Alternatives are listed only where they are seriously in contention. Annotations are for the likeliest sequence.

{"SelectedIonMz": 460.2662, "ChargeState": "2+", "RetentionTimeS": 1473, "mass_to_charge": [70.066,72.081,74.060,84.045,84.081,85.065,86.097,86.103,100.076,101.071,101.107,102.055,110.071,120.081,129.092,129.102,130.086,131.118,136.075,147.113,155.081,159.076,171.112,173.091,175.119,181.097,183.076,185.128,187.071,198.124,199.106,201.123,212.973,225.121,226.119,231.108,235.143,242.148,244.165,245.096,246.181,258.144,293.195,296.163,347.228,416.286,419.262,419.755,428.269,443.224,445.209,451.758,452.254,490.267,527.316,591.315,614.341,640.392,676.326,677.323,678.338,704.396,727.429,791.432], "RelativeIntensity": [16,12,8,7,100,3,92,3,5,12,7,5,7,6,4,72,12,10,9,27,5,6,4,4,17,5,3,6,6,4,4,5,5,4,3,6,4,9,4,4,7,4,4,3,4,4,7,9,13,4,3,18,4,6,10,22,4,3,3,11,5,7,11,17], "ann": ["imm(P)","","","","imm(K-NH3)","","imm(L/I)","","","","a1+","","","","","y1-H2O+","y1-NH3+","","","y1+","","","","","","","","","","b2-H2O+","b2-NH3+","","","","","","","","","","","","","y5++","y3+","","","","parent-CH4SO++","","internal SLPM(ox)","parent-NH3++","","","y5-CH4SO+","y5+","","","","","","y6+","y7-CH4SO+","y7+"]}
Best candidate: KSLPM(ox)SLK (99%)
Modified residues: oxidation on M5
Explained intensity: 63%
Bond coverage: 5 of 7
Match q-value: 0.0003
Neutral mass: 918.518 Da
Order not fixed by the main ion series: P4-M5, S6-L7

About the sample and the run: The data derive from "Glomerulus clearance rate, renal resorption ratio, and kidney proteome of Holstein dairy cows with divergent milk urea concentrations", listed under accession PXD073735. The sample was obtained from Bos taurus. Sample conditions: strain: German Holstein; material: kidney cortex and medulla; medium: total mixed ration, 15% crude protein. The peptides come from proteins digested with trypsin. Analysis was carried out on Q Exactive HF.